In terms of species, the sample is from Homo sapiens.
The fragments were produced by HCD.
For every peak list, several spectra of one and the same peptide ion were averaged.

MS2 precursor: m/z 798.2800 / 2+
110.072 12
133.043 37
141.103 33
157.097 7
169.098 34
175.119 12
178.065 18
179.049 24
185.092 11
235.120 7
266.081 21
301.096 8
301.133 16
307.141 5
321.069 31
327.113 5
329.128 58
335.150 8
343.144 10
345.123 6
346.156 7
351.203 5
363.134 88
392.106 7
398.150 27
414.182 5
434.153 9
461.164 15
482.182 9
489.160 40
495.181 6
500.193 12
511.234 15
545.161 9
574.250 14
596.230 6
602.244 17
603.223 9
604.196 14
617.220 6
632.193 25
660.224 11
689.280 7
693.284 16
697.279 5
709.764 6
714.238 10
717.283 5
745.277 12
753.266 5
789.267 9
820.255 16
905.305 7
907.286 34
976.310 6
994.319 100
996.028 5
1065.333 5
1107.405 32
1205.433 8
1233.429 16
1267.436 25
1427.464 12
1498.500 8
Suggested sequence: PAC(+57.02)C(+57.02)ISSC(+57.02)C(+57.02)HPSC(+57.02)
Probability: 0.99
Intensity explained: 76%
Protein's organism: Homo sapiens
Fragment ions:
110.072 → imm(H)
133.043 → imm(C(cam))
141.103 → a2
157.097 → int PS-CO
169.098 → b2
179.049 → y1
185.092 → int PS
235.120 → int HP
266.081 → y2
301.133 → a3
321.069 → int C(+57.02)C(+57.02)
329.128 → b3
345.123 → y3-H2O
363.134 → y3
392.106 → int AC(+57.02)C(+57.02)
434.153 → int C(+57.02)C(+57.02)I
461.164 → a4
482.182 → y4-H2O
489.160 → b4
500.193 → y4
545.161 → int SC(+57.02)C(+57.02)H
574.250 → a5
602.244 → b5
617.220 → b10^2
660.224 → y5
689.280 → b6
714.238 → y11^2
820.255 → y6
907.286 → y7
976.310 → y8-H2O
994.319 → y8
1107.405 → y9
1205.433 → a10
1233.429 → b10
1267.436 → y10
1427.464 → y11
1498.500 → y12